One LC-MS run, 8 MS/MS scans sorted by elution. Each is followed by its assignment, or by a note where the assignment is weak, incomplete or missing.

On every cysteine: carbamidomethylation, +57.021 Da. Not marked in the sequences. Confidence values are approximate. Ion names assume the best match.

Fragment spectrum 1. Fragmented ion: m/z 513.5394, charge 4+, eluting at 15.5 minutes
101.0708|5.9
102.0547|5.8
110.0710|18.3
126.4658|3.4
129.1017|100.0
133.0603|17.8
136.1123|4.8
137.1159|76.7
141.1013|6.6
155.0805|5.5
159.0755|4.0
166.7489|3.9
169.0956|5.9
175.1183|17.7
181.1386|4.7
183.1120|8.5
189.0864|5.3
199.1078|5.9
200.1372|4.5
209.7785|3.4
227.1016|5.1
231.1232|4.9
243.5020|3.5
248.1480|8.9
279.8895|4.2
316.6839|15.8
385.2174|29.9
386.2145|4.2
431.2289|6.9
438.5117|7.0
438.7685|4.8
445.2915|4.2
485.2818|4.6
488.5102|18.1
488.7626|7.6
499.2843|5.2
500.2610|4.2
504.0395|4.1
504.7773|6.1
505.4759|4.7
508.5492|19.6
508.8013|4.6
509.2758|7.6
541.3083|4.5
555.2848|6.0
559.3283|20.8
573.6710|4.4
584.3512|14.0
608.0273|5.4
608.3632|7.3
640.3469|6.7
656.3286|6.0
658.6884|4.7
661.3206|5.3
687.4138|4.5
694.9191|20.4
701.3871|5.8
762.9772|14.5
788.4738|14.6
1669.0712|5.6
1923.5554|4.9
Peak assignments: immonium Q = 101.0708 | immonium E = 102.0547 | immonium H = 110.0710 | y1+ = 175.1183 | b5-H2O++ = 316.6839 | b3+ = 385.2174 | y3+ = 431.2289 | precursor-NH3++++ = 509.2758 | y4+ = 559.3283 | y5+ = 687.4138 | y11++ = 701.3871 | y6+ = 788.4738
Peptide candidates:
* RLN(+0.98)KHEENLKTKKQQR: 90%

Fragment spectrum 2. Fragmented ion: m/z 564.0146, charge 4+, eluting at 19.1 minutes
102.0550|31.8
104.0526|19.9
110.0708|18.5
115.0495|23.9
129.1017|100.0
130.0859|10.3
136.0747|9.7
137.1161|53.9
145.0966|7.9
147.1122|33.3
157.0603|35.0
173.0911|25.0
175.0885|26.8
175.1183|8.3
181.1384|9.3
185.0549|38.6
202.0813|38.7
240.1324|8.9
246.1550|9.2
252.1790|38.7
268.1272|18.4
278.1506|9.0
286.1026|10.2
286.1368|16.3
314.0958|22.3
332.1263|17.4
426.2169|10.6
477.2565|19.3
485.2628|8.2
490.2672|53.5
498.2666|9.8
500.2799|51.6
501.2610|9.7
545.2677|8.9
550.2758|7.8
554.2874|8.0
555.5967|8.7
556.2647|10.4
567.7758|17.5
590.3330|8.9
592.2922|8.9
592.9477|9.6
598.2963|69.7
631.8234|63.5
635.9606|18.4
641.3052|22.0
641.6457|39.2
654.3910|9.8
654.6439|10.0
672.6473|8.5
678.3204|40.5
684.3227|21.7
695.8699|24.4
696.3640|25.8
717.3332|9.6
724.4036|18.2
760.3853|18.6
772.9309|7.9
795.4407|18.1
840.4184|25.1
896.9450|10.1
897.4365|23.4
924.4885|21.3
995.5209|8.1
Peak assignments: immonium E = 102.0550 | y1-H2O+ = 129.1017 | y1-NH3+ = 130.0859 | immonium Y = 136.0747 | y1+ = 147.1122 | b2-NH3+ = 185.0549 | b2+ = 202.0813 | b3-NH3+ = 314.0958 | y7++ = 490.2672 | y13+++ = 550.2758 | y15+++ = 598.2963 | y10++ = 631.8234 | y16+++ = 641.3052 | y16+++ isotope = 641.6457 | y17+++ = 684.3227 | y11++ = 695.8699 | y12++ = 760.3853 | y15++ = 896.9450
Peptide candidates:
* SNEEGSEEKGPEVREYREK isolated at M+1: 90%

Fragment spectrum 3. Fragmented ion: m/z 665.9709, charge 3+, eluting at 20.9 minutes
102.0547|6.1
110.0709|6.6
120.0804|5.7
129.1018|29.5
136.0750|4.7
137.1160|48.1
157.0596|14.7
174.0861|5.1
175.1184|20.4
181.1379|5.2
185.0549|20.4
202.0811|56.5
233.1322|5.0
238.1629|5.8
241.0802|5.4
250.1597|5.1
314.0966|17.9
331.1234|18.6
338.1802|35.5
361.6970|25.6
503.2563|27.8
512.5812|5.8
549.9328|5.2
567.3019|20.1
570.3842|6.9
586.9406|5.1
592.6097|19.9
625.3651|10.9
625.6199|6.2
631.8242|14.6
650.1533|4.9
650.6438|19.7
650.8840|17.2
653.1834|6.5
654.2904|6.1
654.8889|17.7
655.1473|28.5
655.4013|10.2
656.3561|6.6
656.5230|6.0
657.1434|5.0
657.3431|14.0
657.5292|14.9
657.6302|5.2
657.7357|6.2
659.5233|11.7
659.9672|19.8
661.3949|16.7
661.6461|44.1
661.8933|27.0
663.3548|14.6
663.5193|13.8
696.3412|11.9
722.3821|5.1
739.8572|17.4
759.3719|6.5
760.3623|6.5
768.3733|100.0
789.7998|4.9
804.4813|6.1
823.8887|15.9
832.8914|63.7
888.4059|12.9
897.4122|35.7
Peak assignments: immonium E = 102.0547 | immonium Y = 136.0750 | a2+ = 174.0861 | y1+ = 175.1184 | b2-NH3+ = 185.0549 | b2+ = 202.0811 | b3-NH3+ = 314.0966 | b3+ = 331.1234 | y2+ = 338.1802 | y5++ = 361.6970 | y8++ = 503.2563 | y9++ = 567.3019 | y10++ = 631.8242 | precursor-NH3+++ = 659.9672 | y11++ = 696.3412 | y5+ = 722.3821 | y12++ = 739.8572 | y13-H2O++ = 759.3719 | y13++ = 768.3733 | y14-H2O++ = 823.8887 | y14++ = 832.8914 | y15-H2O++ = 888.4059 | y15++ = 897.4122
Peptide candidates:
* SNEEGSEEKGPEVREYR isolated at M+1: 90%

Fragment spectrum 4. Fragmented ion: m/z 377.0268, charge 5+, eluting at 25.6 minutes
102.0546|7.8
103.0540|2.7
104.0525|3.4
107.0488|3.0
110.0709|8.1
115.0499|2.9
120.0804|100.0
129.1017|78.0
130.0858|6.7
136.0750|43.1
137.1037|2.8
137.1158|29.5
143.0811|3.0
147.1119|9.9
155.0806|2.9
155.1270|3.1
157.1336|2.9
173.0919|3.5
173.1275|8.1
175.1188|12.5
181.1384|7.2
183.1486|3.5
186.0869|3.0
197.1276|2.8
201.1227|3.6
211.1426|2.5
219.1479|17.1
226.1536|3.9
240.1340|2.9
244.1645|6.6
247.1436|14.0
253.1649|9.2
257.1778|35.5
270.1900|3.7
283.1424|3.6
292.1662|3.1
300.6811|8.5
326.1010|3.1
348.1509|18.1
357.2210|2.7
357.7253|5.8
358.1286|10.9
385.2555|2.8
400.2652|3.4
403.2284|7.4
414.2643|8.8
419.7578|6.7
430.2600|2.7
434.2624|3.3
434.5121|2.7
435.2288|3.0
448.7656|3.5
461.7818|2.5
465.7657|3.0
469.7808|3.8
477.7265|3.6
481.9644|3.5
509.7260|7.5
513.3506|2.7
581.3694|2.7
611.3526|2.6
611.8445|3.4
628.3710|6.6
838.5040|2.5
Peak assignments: immonium F = 120.0804 | y1-H2O+ = 129.1017 | y1-NH3+ = 130.0858 | immonium Y = 136.0750 | y1+ = 147.1119 | y2-H2O+ = 226.1536 | y2+ = 244.1645 | y4++ = 257.1778 | a2+ = 283.1424 | y3+ = 400.2652 | y7++ = 419.7578 | y4+ = 513.3506 | y5-NH3+ = 611.3526 | y5+ = 628.3710 | y7+ = 838.5040
Peptide candidates:
* FYKGKKYKPLDLRPK: 90%

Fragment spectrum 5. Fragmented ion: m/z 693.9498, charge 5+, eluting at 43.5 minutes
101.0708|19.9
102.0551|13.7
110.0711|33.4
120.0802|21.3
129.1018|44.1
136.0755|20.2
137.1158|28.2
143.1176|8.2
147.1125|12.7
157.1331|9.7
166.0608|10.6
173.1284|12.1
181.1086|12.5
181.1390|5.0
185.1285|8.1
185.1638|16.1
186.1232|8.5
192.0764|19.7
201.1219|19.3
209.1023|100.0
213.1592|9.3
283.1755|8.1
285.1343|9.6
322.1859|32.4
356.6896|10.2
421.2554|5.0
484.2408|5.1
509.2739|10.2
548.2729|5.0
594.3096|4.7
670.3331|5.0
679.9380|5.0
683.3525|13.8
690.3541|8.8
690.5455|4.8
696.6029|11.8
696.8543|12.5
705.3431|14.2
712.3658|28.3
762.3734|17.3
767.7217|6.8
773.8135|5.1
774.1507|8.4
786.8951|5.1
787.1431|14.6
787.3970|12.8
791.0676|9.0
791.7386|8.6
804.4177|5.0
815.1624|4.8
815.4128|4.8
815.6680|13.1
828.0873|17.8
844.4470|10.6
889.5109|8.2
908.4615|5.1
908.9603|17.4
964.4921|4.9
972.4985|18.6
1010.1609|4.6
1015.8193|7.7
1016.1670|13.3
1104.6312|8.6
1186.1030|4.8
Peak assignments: immonium Q = 101.0708 | immonium E = 102.0551 | immonium H = 110.0711 | immonium F = 120.0802 | y1-H2O+ = 129.1018 | y1+ = 147.1125 | a2+ = 181.1086 | b2+ = 209.1023 | b3+ = 322.1859 | b4+ = 421.2554 | b8++ = 484.2408 | b9++ = 548.2729 | b6+ = 683.3525 | precursor-H2O^5 = 690.3541 | precursor-NH3^5 = 690.5455 | b13++ = 705.3431 | y22+++ = 791.0676 | y9+ = 889.5109 | y16++ = 908.4615 | y17++ = 972.4985 | y27+++ = 1015.8193 | y22++ = 1186.1030
Peptide candidates:
* AHIVFDFHQAADGIQEQQRQEQAGKNLGTTK: 90%

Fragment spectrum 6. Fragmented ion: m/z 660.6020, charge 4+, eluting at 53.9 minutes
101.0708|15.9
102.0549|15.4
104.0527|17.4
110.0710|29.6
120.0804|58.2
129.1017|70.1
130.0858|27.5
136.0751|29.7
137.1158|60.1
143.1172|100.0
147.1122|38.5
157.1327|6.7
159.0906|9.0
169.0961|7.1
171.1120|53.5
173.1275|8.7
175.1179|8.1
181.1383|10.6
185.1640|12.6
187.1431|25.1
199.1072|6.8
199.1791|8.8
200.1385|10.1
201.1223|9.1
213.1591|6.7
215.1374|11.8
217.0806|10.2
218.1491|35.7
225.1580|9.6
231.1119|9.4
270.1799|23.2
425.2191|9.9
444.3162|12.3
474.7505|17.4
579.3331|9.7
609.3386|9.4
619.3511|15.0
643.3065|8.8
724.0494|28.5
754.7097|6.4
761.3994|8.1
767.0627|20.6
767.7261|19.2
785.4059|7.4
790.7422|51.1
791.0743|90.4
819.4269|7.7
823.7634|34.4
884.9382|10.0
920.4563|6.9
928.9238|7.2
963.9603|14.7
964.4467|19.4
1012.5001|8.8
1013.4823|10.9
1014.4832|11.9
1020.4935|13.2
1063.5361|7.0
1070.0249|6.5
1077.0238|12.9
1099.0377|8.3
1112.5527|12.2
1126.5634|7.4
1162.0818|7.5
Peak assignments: immonium Q = 101.0708 | immonium E = 102.0549 | immonium M = 104.0527 | immonium H = 110.0710 | y1-H2O+ = 129.1017 | y1-NH3+ = 130.0858 | immonium Y = 136.0751 | a2+ = 143.1172 | y1+ = 147.1122 | b2+ = 171.1120 | internal-LV-CO = 185.1640 | y2-H2O+ = 200.1385 | y2-NH3+ = 201.1223 | internal-LV = 213.1591 | y2+ = 218.1491 | b3+ = 270.1799 | y4+ = 444.3162 | b12++ = 609.3386 | y19+++ = 724.0494 | y13++ = 761.3994 | y20+++ = 767.0627 | y21+++ = 790.7422 | y21+++ isotope = 791.0743 | y22+++ = 823.7634
Peptide candidates:
* GLVAEGHRLANVMMGPYRQDLLAK: 90%

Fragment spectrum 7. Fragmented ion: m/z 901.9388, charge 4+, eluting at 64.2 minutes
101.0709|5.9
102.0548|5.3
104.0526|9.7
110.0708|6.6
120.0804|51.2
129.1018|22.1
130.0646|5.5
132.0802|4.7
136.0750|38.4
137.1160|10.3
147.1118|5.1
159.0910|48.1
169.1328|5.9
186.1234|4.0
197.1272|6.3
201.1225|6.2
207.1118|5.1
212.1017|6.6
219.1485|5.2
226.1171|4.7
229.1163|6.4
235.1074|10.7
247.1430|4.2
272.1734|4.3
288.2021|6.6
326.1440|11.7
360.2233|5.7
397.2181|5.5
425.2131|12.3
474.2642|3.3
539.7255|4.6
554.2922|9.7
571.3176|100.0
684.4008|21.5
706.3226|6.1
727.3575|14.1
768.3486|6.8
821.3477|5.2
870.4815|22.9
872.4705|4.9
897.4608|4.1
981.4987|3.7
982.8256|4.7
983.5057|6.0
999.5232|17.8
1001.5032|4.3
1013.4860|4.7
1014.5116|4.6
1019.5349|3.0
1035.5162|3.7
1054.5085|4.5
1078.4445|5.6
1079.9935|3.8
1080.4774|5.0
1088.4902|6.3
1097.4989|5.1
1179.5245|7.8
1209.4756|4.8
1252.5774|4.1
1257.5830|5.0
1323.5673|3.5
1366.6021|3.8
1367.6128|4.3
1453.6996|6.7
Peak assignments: immonium Q = 101.0709 | immonium E = 102.0548 | immonium M = 104.0526 | immonium F = 120.0804 | y1-H2O+ = 129.1018 | immonium Y = 136.0750 | y1+ = 147.1118 | immonium W = 159.0910 | internal-EV-CO = 201.1225 | internal-PN = 212.1017 | internal-FV-CO = 219.1485 | internal-EV = 229.1163 | internal-FV = 247.1430 | internal-PNN = 326.1440 | y3+ = 360.2233 | internal-PNNV = 425.2131 | y4+ = 474.2642 | y5-NH3+ = 554.2922 | y5+ = 571.3176 | y6+ = 684.4008 | y7+ = 870.4815 | y8+ = 999.5232
Peptide candidates:
* (+43.01)-MSMKEVDEQM(+15.99)LAIQSKNSSYFVEWIPNNVK: 25%
* (+43.01)-MSM(+15.99)KEVDEQMLAIQSKNSSYFVEWIPNNVK: 15%
* (+43.01)-M(+15.99)SMKEVDEQMLAIQSKNSSYFVEWIPNNVK: 15%

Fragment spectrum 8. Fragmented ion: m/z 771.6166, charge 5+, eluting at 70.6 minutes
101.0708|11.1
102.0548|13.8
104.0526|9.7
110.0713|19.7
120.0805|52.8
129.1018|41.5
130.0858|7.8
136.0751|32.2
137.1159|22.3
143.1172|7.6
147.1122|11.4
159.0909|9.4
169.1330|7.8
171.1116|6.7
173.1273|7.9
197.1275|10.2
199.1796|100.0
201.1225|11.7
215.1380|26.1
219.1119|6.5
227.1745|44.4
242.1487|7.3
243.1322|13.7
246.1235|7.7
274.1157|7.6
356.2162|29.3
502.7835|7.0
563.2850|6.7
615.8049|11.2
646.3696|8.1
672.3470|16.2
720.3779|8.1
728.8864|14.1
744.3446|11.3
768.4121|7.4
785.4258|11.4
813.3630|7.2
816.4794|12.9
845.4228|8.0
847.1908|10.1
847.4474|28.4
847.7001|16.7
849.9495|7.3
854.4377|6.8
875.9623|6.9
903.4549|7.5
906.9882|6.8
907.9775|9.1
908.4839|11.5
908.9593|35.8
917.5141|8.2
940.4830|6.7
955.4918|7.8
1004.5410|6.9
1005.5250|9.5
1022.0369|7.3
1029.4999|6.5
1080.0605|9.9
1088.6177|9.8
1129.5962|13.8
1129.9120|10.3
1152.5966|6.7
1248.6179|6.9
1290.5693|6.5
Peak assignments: immonium Q = 101.0708 | immonium E = 102.0548 | immonium M = 104.0526 | immonium H = 110.0713 | immonium F = 120.0805 | y1-H2O+ = 129.1018 | y1-NH3+ = 130.0858 | internal-GL-CO = 143.1172 | y1+ = 147.1122 | internal-GL = 171.1116 | internal-LS-CO = 173.1273 | a2+ = 199.1796 | internal-LS = 201.1225 | internal-IE-CO = 215.1380 | b2+ = 227.1745 | internal-IE = 243.1322 | b3+ = 356.2162 | y9++ = 502.7835 | y11-H2O++ = 615.8049 | y5+ = 646.3696 | y20+++ = 768.4121 | y7+ = 816.4794 | b14++ = 849.9495 | y16++ = 908.9593 | y8+ = 917.5141 | y9+ = 1004.5410 | y18++ = 1022.0369 | y11+ = 1248.6179
Peptide candidates:
* IIELPFQNKHLSMFILLPKDVEDESTGLEKIEK: 90%

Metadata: The sample was prepared from Homo sapiens. Recorded for this sample: material: cell lysate; method: SILAC, Q Exactive; silac pair: MCF-10A vs MCF-7. The proteins had been digested by trypsin. Tandem mass spectra were obtained by HCD.